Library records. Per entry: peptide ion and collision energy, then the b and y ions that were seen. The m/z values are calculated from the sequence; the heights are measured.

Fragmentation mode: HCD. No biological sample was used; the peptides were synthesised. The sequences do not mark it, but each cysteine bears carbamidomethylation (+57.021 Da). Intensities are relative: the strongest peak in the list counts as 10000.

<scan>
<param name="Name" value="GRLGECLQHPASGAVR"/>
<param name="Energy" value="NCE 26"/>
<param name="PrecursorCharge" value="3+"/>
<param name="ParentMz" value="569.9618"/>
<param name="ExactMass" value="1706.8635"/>
<peak_list>
  <pt moz="175.119" rel_int="624" ion="y1"/>
  <pt moz="329.188" rel_int="3279" ion="y7²⁺"/>
  <pt moz="337.158" rel_int="120" ion="b6²⁺"/>
  <pt moz="393.700" rel_int="666" ion="b7²⁺"/>
  <pt moz="397.717" rel_int="1805" ion="y8²⁺"/>
  <pt moz="402.246" rel_int="140" ion="y4"/>
  <pt moz="457.729" rel_int="497" ion="b8²⁺"/>
  <pt moz="489.278" rel_int="778" ion="y5"/>
  <pt moz="513.278" rel_int="657" ion="b5"/>
  <pt moz="526.259" rel_int="6172" ion="b9²⁺"/>
  <pt moz="560.315" rel_int="955" ion="y6"/>
  <pt moz="574.785" rel_int="208" ion="b10²⁺"/>
  <pt moz="598.304" rel_int="356" ion="y11²⁺"/>
  <pt moz="610.304" rel_int="350" ion="b11²⁺"/>
  <pt moz="657.368" rel_int="10000" ion="y7"/>
  <pt moz="673.309" rel_int="472" ion="b6"/>
  <pt moz="691.336" rel_int="330" ion="y13²⁺"/>
  <pt moz="717.849" rel_int="711" ion="b14²⁺"/>
  <pt moz="747.878" rel_int="627" ion="y14²⁺"/>
  <pt moz="767.383" rel_int="814" ion="b15²⁺"/>
  <pt moz="786.393" rel_int="742" ion="b7"/>
  <pt moz="794.427" rel_int="1135" ion="y8"/>
  <pt moz="914.451" rel_int="4082" ion="b8"/>
  <pt moz="922.485" rel_int="149" ion="y9"/>
  <pt moz="1051.510" rel_int="1592" ion="b9"/>
</peak_list>
</scan>

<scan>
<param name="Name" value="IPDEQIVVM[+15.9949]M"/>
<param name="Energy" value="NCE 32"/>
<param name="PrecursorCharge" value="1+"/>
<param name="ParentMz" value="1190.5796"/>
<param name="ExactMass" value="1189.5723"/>
<peak_list>
  <pt moz="297.094" rel_int="1340" ion="y2"/>
  <pt moz="326.171" rel_int="445" ion="b3"/>
  <pt moz="396.162" rel_int="595" ion="y3"/>
  <pt moz="455.214" rel_int="485" ion="b4"/>
  <pt moz="583.272" rel_int="10000" ion="b5"/>
  <pt moz="696.356" rel_int="4563" ion="b6"/>
  <pt moz="795.425" rel_int="3447" ion="b7"/>
  <pt moz="894.493" rel_int="1426" ion="b8"/>
</peak_list>
</scan>

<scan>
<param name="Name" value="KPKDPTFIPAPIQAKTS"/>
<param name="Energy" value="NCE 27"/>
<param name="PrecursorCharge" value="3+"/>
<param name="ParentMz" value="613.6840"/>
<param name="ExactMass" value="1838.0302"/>
<peak_list>
  <pt moz="106.050" rel_int="266" ion="y1"/>
  <pt moz="207.098" rel_int="595" ion="y2"/>
  <pt moz="226.155" rel_int="406" ion="b2"/>
  <pt moz="334.192" rel_int="164" ion="b6²⁺"/>
  <pt moz="335.193" rel_int="341" ion="y3"/>
  <pt moz="354.250" rel_int="97" ion="b3"/>
  <pt moz="372.716" rel_int="5293" ion="y7²⁺"/>
  <pt moz="406.230" rel_int="444" ion="y4"/>
  <pt moz="407.727" rel_int="3032" ion="b7²⁺"/>
  <pt moz="408.235" rel_int="1559" ion="y8²⁺"/>
  <pt moz="456.761" rel_int="10000" ion="y9²⁺"/>
  <pt moz="464.269" rel_int="5674" ion="b8²⁺"/>
  <pt moz="469.277" rel_int="364" ion="b4"/>
  <pt moz="512.795" rel_int="1202" ion="b9²⁺"/>
  <pt moz="513.303" rel_int="1317" ion="y10²⁺"/>
  <pt moz="534.288" rel_int="927" ion="y5"/>
  <pt moz="548.313" rel_int="1925" ion="b10²⁺"/>
  <pt moz="566.330" rel_int="125" ion="b5"/>
  <pt moz="596.840" rel_int="168" ion="b11²⁺"/>
  <pt moz="647.372" rel_int="304" ion="y6"/>
  <pt moz="653.382" rel_int="125" ion="b12²⁺"/>
  <pt moz="667.377" rel_int="489" ion="b6"/>
  <pt moz="717.411" rel_int="155" ion="b13²⁺"/>
  <pt moz="744.425" rel_int="4700" ion="y7"/>
  <pt moz="752.930" rel_int="151" ion="b14²⁺"/>
  <pt moz="814.446" rel_int="3232" ion="b7"/>
  <pt moz="815.462" rel_int="2040" ion="y8"/>
  <pt moz="855.975" rel_int="86" ion="y16²⁺"/>
  <pt moz="912.515" rel_int="8252" ion="y9"/>
  <pt moz="927.530" rel_int="5132" ion="b8"/>
  <pt moz="1025.599" rel_int="144" ion="y10"/>
  <pt moz="1095.620" rel_int="615" ion="b10"/>
  <pt moz="1172.667" rel_int="66" ion="y11"/>
</peak_list>
</scan>

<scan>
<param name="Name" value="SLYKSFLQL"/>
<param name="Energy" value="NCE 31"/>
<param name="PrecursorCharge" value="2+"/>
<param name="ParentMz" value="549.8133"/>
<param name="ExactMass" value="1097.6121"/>
<peak_list>
  <pt moz="132.102" rel_int="8164" ion="y1"/>
  <pt moz="201.123" rel_int="9692" ion="b2"/>
  <pt moz="260.160" rel_int="3857" ion="y2"/>
  <pt moz="364.187" rel_int="1779" ion="b3"/>
  <pt moz="373.245" rel_int="362" ion="y3"/>
  <pt moz="420.237" rel_int="355" ion="b7²⁺"/>
  <pt moz="492.282" rel_int="1283" ion="b4"/>
  <pt moz="579.314" rel_int="2251" ion="b5"/>
  <pt moz="726.382" rel_int="9497" ion="b6"/>
  <pt moz="735.440" rel_int="2798" ion="y6"/>
  <pt moz="839.466" rel_int="10000" ion="b7"/>
  <pt moz="898.503" rel_int="9844" ion="y7"/>
  <pt moz="967.525" rel_int="1683" ion="b8"/>
</peak_list>
</scan>

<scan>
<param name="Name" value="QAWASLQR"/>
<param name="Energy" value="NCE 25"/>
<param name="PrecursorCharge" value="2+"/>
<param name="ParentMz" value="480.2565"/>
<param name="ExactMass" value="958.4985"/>
<peak_list>
  <pt moz="175.119" rel_int="1046" ion="y1"/>
  <pt moz="200.103" rel_int="2411" ion="b2"/>
  <pt moz="287.669" rel_int="133" ion="y5²⁺"/>
  <pt moz="303.178" rel_int="1614" ion="y2"/>
  <pt moz="380.709" rel_int="2207" ion="y6²⁺"/>
  <pt moz="386.182" rel_int="1193" ion="b3"/>
  <pt moz="416.262" rel_int="2424" ion="y3"/>
  <pt moz="457.219" rel_int="238" ion="b4"/>
  <pt moz="503.294" rel_int="10000" ion="y4"/>
  <pt moz="544.251" rel_int="33" ion="b5"/>
  <pt moz="574.331" rel_int="9199" ion="y5"/>
  <pt moz="760.410" rel_int="9150" ion="y6"/>
  <pt moz="785.394" rel_int="49" ion="b7"/>
  <pt moz="831.447" rel_int="1161" ion="y7"/>
</peak_list>
</scan>

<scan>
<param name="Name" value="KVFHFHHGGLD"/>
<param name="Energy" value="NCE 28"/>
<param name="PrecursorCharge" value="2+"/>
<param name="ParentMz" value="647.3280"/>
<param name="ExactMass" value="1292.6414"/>
<peak_list>
  <pt moz="134.045" rel_int="133" ion="y1"/>
  <pt moz="228.171" rel_int="1359" ion="b2"/>
  <pt moz="247.129" rel_int="630" ion="y2"/>
  <pt moz="361.172" rel_int="1149" ion="y4"/>
  <pt moz="375.239" rel_int="1427" ion="b3"/>
  <pt moz="460.212" rel_int="1606" ion="y8²⁺"/>
  <pt moz="467.246" rel_int="2744" ion="b7²⁺"/>
  <pt moz="495.756" rel_int="2019" ion="b8²⁺"/>
  <pt moz="498.231" rel_int="6392" ion="y5"/>
  <pt moz="512.298" rel_int="2773" ion="b4"/>
  <pt moz="524.267" rel_int="4182" ion="b9²⁺"/>
  <pt moz="533.746" rel_int="7241" ion="y9²⁺"/>
  <pt moz="580.809" rel_int="10000" ion="b10²⁺"/>
  <pt moz="583.281" rel_int="3481" ion="y10²⁺"/>
  <pt moz="635.290" rel_int="3867" ion="y6"/>
  <pt moz="659.366" rel_int="1876" ion="b5"/>
  <pt moz="782.358" rel_int="3655" ion="y7"/>
  <pt moz="796.425" rel_int="3267" ion="b6"/>
  <pt moz="919.417" rel_int="3765" ion="y8"/>
  <pt moz="933.484" rel_int="2297" ion="b7"/>
  <pt moz="1066.485" rel_int="4558" ion="y9"/>
  <pt moz="1165.554" rel_int="1139" ion="y10"/>
</peak_list>
</scan>

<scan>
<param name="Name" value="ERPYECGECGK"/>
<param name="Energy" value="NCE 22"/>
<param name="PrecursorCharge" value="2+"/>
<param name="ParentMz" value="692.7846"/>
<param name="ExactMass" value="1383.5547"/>
<peak_list>
  <pt moz="147.113" rel_int="563" ion="y1"/>
  <pt moz="204.134" rel_int="1477" ion="y2"/>
  <pt moz="286.151" rel_int="3530" ion="b2"/>
  <pt moz="364.165" rel_int="2754" ion="y3"/>
  <pt moz="550.213" rel_int="1368" ion="y9²⁺"/>
  <pt moz="550.229" rel_int="1368" ion="y5"/>
  <pt moz="619.732" rel_int="483" ion="b10²⁺"/>
  <pt moz="628.263" rel_int="10000" ion="y10²⁺"/>
  <pt moz="675.310" rel_int="1843" ion="b5"/>
  <pt moz="710.260" rel_int="1678" ion="y6"/>
  <pt moz="1021.404" rel_int="2336" ion="b8"/>
  <pt moz="1099.418" rel_int="4556" ion="y9"/>
  <pt moz="1181.435" rel_int="1271" ion="b9"/>
  <pt moz="1238.457" rel_int="662" ion="b10"/>
</peak_list>
</scan>

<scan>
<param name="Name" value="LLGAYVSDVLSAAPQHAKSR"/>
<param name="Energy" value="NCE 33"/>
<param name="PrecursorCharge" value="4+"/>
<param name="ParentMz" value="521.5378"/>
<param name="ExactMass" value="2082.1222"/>
<peak_list>
  <pt moz="175.119" rel_int="293" ion="y1"/>
  <pt moz="227.175" rel_int="1118" ion="b2"/>
  <pt moz="262.151" rel_int="381" ion="y2"/>
  <pt moz="275.156" rel_int="100" ion="y7³⁺"/>
  <pt moz="284.197" rel_int="494" ion="b3"/>
  <pt moz="298.835" rel_int="83" ion="y8³⁺"/>
  <pt moz="299.675" rel_int="343" ion="y5²⁺"/>
  <pt moz="351.525" rel_int="99" ion="y10³⁺"/>
  <pt moz="355.234" rel_int="445" ion="b4"/>
  <pt moz="363.704" rel_int="241" ion="y6²⁺"/>
  <pt moz="389.219" rel_int="168" ion="y11³⁺"/>
  <pt moz="390.246" rel_int="455" ion="y3"/>
  <pt moz="412.230" rel_int="7993" ion="y7²⁺"/>
  <pt moz="447.749" rel_int="3511" ion="y8²⁺"/>
  <pt moz="461.283" rel_int="837" ion="y4"/>
  <pt moz="483.267" rel_int="2849" ion="y9²⁺"/>
  <pt moz="518.297" rel_int="1041" ion="b5"/>
  <pt moz="526.783" rel_int="10000" ion="y10²⁺"/>
  <pt moz="583.325" rel_int="3992" ion="y11²⁺"/>
  <pt moz="598.342" rel_int="1181" ion="y5"/>
  <pt moz="617.366" rel_int="637" ion="b6"/>
  <pt moz="632.860" rel_int="414" ion="y12²⁺"/>
  <pt moz="690.373" rel_int="422" ion="y13²⁺"/>
  <pt moz="704.398" rel_int="95" ion="b7"/>
  <pt moz="726.401" rel_int="390" ion="y6"/>
  <pt moz="733.889" rel_int="1198" ion="y14²⁺"/>
  <pt moz="783.423" rel_int="390" ion="y15²⁺"/>
  <pt moz="819.425" rel_int="1381" ion="b8"/>
  <pt moz="823.453" rel_int="2123" ion="y7"/>
  <pt moz="847.449" rel_int="40" ion="b17²⁺"/>
  <pt moz="864.955" rel_int="86" ion="y16²⁺"/>
  <pt moz="894.490" rel_int="345" ion="y8"/>
  <pt moz="900.474" rel_int="129" ion="y17²⁺"/>
  <pt moz="918.493" rel_int="457" ion="b9"/>
  <pt moz="928.984" rel_int="34" ion="y18²⁺"/>
  <pt moz="965.528" rel_int="189" ion="y9"/>
  <pt moz="1031.577" rel_int="32" ion="b10"/>
  <pt moz="1052.560" rel_int="278" ion="y10"/>
  <pt moz="1165.644" rel_int="68" ion="y11"/>
</peak_list>
</scan>

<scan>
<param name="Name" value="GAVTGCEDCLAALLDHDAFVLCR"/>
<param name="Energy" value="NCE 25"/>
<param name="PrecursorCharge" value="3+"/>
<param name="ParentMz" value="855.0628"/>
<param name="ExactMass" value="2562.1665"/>
<peak_list>
  <pt moz="129.066" rel_int="292" ion="b2"/>
  <pt moz="175.119" rel_int="543" ion="y1"/>
  <pt moz="228.134" rel_int="4299" ion="b3"/>
  <pt moz="329.182" rel_int="4546" ion="b4"/>
  <pt moz="335.150" rel_int="296" ion="y2"/>
  <pt moz="386.203" rel_int="1010" ion="b5"/>
  <pt moz="448.234" rel_int="424" ion="y3"/>
  <pt moz="509.250" rel_int="358" ion="y8²⁺"/>
  <pt moz="546.234" rel_int="485" ion="b6"/>
  <pt moz="547.302" rel_int="224" ion="y4"/>
  <pt moz="566.764" rel_int="415" ion="y9²⁺"/>
  <pt moz="623.306" rel_int="670" ion="y10²⁺"/>
  <pt moz="675.277" rel_int="205" ion="b7"/>
  <pt moz="679.848" rel_int="758" ion="y11²⁺"/>
  <pt moz="694.370" rel_int="334" ion="y5"/>
  <pt moz="715.366" rel_int="1136" ion="y12²⁺"/>
  <pt moz="750.885" rel_int="1512" ion="y13²⁺"/>
  <pt moz="765.408" rel_int="558" ion="y6"/>
  <pt moz="807.427" rel_int="627" ion="y14²⁺"/>
  <pt moz="880.435" rel_int="383" ion="y7"/>
  <pt moz="887.442" rel_int="1544" ion="y15²⁺"/>
  <pt moz="944.956" rel_int="2795" ion="y16²⁺"/>
  <pt moz="1009.477" rel_int="3218" ion="y17²⁺"/>
  <pt moz="1017.493" rel_int="553" ion="y8"/>
  <pt moz="1089.492" rel_int="3579" ion="y18²⁺"/>
  <pt moz="1118.003" rel_int="10000" ion="y19²⁺"/>
  <pt moz="1132.520" rel_int="556" ion="y9"/>
  <pt moz="1168.527" rel_int="7930" ion="y20²⁺"/>
  <pt moz="1218.061" rel_int="399" ion="y21²⁺"/>
  <pt moz="1245.604" rel_int="356" ion="y10"/>
  <pt moz="1358.688" rel_int="299" ion="y11"/>
  <pt moz="1429.726" rel_int="230" ion="y12"/>
</peak_list>
</scan>

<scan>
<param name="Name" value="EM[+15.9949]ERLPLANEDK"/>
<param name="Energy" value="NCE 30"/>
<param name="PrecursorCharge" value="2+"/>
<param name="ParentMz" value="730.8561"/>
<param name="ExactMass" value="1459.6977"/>
<peak_list>
  <pt moz="147.113" rel_int="7002" ion="y1"/>
  <pt moz="262.140" rel_int="10000" ion="y2"/>
  <pt moz="391.182" rel_int="2239" ion="y3"/>
  <pt moz="505.225" rel_int="3936" ion="y4"/>
  <pt moz="528.296" rel_int="630" ion="y9²⁺"/>
  <pt moz="562.229" rel_int="743" ion="b4"/>
  <pt moz="576.262" rel_int="4971" ion="y5"/>
  <pt moz="592.817" rel_int="500" ion="y10²⁺"/>
  <pt moz="657.803" rel_int="489" ion="b11²⁺"/>
  <pt moz="666.335" rel_int="2427" ion="y11²⁺"/>
  <pt moz="675.313" rel_int="3457" ion="b5"/>
  <pt moz="689.346" rel_int="665" ion="y6"/>
  <pt moz="786.399" rel_int="5737" ion="y7"/>
  <pt moz="885.450" rel_int="4221" ion="b7"/>
  <pt moz="899.483" rel_int="836" ion="y8"/>
  <pt moz="956.487" rel_int="5605" ion="b8"/>
  <pt moz="1055.584" rel_int="613" ion="y9"/>
  <pt moz="1070.530" rel_int="3086" ion="b9"/>
  <pt moz="1199.573" rel_int="5410" ion="b10"/>
  <pt moz="1314.599" rel_int="3477" ion="b11"/>
</peak_list>
</scan>

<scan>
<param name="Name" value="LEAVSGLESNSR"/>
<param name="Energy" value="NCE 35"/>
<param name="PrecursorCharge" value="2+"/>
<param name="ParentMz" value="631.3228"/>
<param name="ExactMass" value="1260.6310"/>
<peak_list>
  <pt moz="175.119" rel_int="3931" ion="y1"/>
  <pt moz="243.134" rel_int="8848" ion="b2"/>
  <pt moz="262.151" rel_int="432" ion="y2"/>
  <pt moz="314.171" rel_int="6255" ion="b3"/>
  <pt moz="353.180" rel_int="567" ion="y6²⁺"/>
  <pt moz="425.207" rel_int="662" ion="y8²⁺"/>
  <pt moz="463.226" rel_int="1615" ion="y4"/>
  <pt moz="592.269" rel_int="1697" ion="y5"/>
  <pt moz="705.353" rel_int="745" ion="y6"/>
  <pt moz="762.374" rel_int="4268" ion="y7"/>
  <pt moz="849.406" rel_int="10000" ion="y8"/>
  <pt moz="948.474" rel_int="2935" ion="y9"/>
  <pt moz="1019.512" rel_int="3667" ion="y10"/>
  <pt moz="1148.554" rel_int="598" ion="y11"/>
</peak_list>
</scan>

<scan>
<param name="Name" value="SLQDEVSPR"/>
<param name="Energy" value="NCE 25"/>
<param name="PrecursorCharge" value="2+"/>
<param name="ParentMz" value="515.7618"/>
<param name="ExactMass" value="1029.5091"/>
<peak_list>
  <pt moz="175.119" rel_int="267" ion="y1"/>
  <pt moz="201.123" rel_int="6006" ion="b2"/>
  <pt moz="229.640" rel_int="24" ion="y4²⁺"/>
  <pt moz="272.172" rel_int="2263" ion="y2"/>
  <pt moz="294.161" rel_int="65" ion="y5²⁺"/>
  <pt moz="329.182" rel_int="1683" ion="b3"/>
  <pt moz="359.204" rel_int="6724" ion="y3"/>
  <pt moz="415.704" rel_int="8818" ion="y7²⁺"/>
  <pt moz="444.209" rel_int="796" ion="b4"/>
  <pt moz="458.272" rel_int="3628" ion="y4"/>
  <pt moz="472.246" rel_int="1116" ion="y8²⁺"/>
  <pt moz="573.251" rel_int="809" ion="b5"/>
  <pt moz="587.315" rel_int="2666" ion="y5"/>
  <pt moz="672.320" rel_int="509" ion="b6"/>
  <pt moz="702.342" rel_int="10000" ion="y6"/>
  <pt moz="759.352" rel_int="195" ion="b7"/>
  <pt moz="830.400" rel_int="9995" ion="y7"/>
  <pt moz="856.405" rel_int="18" ion="b8"/>
  <pt moz="943.484" rel_int="25" ion="y8"/>
</peak_list>
</scan>